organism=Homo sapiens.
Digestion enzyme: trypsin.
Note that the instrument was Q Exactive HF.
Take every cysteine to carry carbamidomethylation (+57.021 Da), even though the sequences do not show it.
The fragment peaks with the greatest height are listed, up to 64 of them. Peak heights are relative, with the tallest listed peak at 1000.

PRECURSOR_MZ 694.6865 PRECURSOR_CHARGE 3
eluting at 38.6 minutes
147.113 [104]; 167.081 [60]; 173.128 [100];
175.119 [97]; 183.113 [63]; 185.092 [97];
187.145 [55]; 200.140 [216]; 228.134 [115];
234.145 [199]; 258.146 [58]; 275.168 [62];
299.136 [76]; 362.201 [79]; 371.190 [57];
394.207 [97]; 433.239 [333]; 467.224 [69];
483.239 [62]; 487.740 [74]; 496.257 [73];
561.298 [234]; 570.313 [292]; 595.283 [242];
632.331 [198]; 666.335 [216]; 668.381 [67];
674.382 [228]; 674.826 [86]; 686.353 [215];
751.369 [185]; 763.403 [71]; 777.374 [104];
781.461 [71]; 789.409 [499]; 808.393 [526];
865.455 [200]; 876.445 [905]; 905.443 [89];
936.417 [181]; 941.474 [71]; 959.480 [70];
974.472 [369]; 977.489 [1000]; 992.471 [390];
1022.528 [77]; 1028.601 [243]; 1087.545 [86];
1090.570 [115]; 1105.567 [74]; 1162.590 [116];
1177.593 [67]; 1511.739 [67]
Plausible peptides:
1) TVHEQVGGPSLTSDLQAQSK: secure
PTMs: none | Elemental formula: C87H144N26O33 | Theoretical neutral mass: 2081.0389 Da | Error: -0.6 ppm | Intensity explained: 73% | Backbone bonds with an ion: 16 of 19 | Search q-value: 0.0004 | Species: Homo sapiens | Observed mass: 2081.038 Da | Residues the ladder does not order: T1-V2, H3-E4, V6-G7
Fragment ions: 147.113 is y1; 167.081 is internal PS-H2O; 173.128 is a2; 183.113 is b2-H2O; 185.092 is internal PS; 200.140 is internal QV-CO; 228.134 is internal QV; 234.145 is y2; 299.136 is internal GGPS; 362.201 is y3; 433.239 is y4; 467.224 is b4; 487.740 is b10-H2O^2; 561.298 is y5; 595.283 is b5; 666.335 is y13^2; 674.382 is y6; 751.369 is b7; 789.409 is y7; 808.393 is b8; 876.445 is y8; 905.443 is b9; 941.474 is y18^2; 959.480 is y9-H2O; 974.472 is b10-H2O; 977.489 is y9; 992.471 is b10; 1087.545 is b11-H2O; 1090.570 is y10; 1105.567 is b11; 1177.593 is y11